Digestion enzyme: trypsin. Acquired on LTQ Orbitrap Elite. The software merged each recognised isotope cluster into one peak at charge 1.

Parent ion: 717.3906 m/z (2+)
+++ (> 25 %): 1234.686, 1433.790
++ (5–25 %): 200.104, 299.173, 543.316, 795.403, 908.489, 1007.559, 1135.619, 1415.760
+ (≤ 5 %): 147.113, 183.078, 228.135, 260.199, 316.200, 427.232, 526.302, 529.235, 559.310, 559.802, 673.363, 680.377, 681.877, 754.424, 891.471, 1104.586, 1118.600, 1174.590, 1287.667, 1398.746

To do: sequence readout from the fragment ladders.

Precursor neutral mass is 1432.767 Da (m/z 717.3906, charge state 2+).

Beginning at water plus a proton (19.018), read the y ions from the C-terminus:
y1 147.113: +128.095 = K
y2 260.199: +113.086 = L/I
y? 543.316: +283.117 = tentatively P + W, order unknown
y? 680.377: +137.061 = H
y? 795.403: +115.026 = D
y? 908.489: +113.086 = L/I
y? 1007.559: +99.070 = V
y? 1135.619: +128.060 = Q
y? 1234.686: +99.067 = V
Going from the last y ion to the whole peptide (MH+): 199.09 = tentatively A + Q, order unknown

b ions read from the N-terminal end; the starting point is a proton (1.007):
b2 200.104: +199.097 = tentatively A + Q, order unknown
b3 299.173: +99.069 = V
b4 427.232: +128.059 = Q
b5 526.302: +99.070 = V
b? 891.471: +365.169 = unidentified residues
b? 1174.590: +283.119 = tentatively P + W, order unknown
b? 1287.667: +113.077 = L/I
What is left from the last b ion to MH+ less water: 128.10 = K

From these steps alone: [199.097]VQVLDH[283.119]LK. Leu and Ile weigh the same, so both are written L.

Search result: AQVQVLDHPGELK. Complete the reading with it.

The gap of 199.097 is AQ, calculated 199.096.
The gap of 283.119 is PGE, calculated 283.117.
Total: 1432.767 Da calculated, 1432.767 Da from the precursor.

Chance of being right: 99%
Annotated peaks:
- y1+, 147.113
- b2-NH3+, 183.078
- b2+, 200.104
- internal QV, 228.135
- y2+, 260.199
- b3+, 299.173
- b4+, 427.232
- b5+, 526.302
- y5+, 543.316
- y10-H2O++, 559.310
- y10-NH3++, 559.802
- y12-NH3++, 673.363
- y6+, 680.377
- y12++, 681.877
- y7+, 795.403
- b8+, 891.471
- y8+, 908.489
- y9+, 1007.559
- y10-NH3+, 1118.600
- y10+, 1135.619
- b11+, 1174.590
- y11+, 1234.686
- b12+, 1287.667
- precursor+, 1433.790